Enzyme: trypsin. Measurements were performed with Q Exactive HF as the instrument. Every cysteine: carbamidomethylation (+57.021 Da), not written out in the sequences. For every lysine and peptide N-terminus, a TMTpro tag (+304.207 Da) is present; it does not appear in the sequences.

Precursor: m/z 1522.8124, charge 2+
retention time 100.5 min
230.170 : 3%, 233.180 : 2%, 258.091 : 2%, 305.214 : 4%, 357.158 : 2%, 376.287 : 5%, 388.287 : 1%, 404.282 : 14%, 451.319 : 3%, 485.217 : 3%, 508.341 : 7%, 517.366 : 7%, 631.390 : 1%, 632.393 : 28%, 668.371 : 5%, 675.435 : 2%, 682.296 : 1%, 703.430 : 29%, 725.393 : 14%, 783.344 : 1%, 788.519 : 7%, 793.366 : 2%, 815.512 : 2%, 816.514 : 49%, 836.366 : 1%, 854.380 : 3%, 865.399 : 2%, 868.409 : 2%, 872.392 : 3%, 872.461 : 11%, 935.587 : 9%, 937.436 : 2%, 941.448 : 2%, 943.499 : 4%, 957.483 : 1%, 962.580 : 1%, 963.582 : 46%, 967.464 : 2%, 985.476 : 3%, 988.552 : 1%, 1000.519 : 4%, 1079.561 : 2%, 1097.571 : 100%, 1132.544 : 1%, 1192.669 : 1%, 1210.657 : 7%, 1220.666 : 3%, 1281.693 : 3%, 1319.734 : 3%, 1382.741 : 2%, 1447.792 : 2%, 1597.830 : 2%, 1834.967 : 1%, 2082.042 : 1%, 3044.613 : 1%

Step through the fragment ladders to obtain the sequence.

For the precursor at m/z 1522.8124 in charge state 2+, the neutral mass is 3043.610 Da.

y series, read from the C-terminus, beginning at water plus a proton (19.018):
y1 451.319: +432.301 = K(+304.21)
y2 508.341: +57.022 = G
y3 668.371: +160.030 = C(+57.02)
y4 725.393: +57.022 = G
y5 872.461: +147.068 = F
y6 943.499: +71.038 = A
y7 1000.519: +57.020 = G
y8 1097.571: +97.052 = P
y9 1210.657: +113.086 = L/I
y10 1281.693: +71.036 = A
y11 1382.741: +101.048 = T
y? 1597.830: +215.089 = a gap that could be N + T, or Q + S
y? 2082.042: +484.212 = a stretch that the mass alone does not identify
Taking the last y ion from MH+ leaves 962.58 = a stretch that the mass alone does not identify

b ladder, starting at 1.007 for a proton, read from the N-terminus:
b1 404.282: +403.275 = V with the terminal +304.21
b2 517.366: +113.084 = L/I
b3 632.393: +115.027 = D
b4 703.430: +71.037 = A
b5 816.514: +113.084 = L/I
b6 963.582: +147.068 = F
b8 1220.666: +257.084 = a gap that could be C(+57.02) + P, or E + Q
b9 1319.734: +99.068 = V
b10 1447.792: +128.058 = Q
b? 1834.967: +387.175 = a stretch that the mass alone does not identify

These singly charged ions give only part of the sequence: VLDALF<257.084>VQ<215.089>TALPGAFGCGK. Each L may be isoleucine.

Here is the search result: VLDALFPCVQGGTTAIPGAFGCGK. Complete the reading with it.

257.084: PC[Carbamidomethyl], 257.083 by calculation
215.089: GGT, 215.091 by calculation
The peptide's calculated mass is 3043.612 Da.

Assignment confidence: 99%
Fragment annotation: 1097.571 -> y8, 816.514 -> b5, 963.582 -> b6, 703.430 -> b4, 632.393 -> b3, 404.282 -> b1, 725.393 -> y4, 872.461 -> y5, 935.587 -> a6, 517.366 -> b2, 1210.657 -> y9, 788.519 -> a5, 508.341 -> y2, 668.371 -> y3, 376.287 -> a1, 943.499 -> y6, 1000.519 -> y7, 305.214 -> whole tag, 451.319 -> y1, 485.217 -> internal PCVQ, 1281.693 -> y10, 1220.666 -> b8, 1319.734 -> b9, 1597.830 -> y14, 1447.792 -> b10, 675.435 -> a4, 357.158 -> internal PCV, 1382.741 -> y11, 258.091 -> internal PC, 2082.042 -> y18, 1834.967 -> b15, 3044.613 -> p, 1192.669 -> a8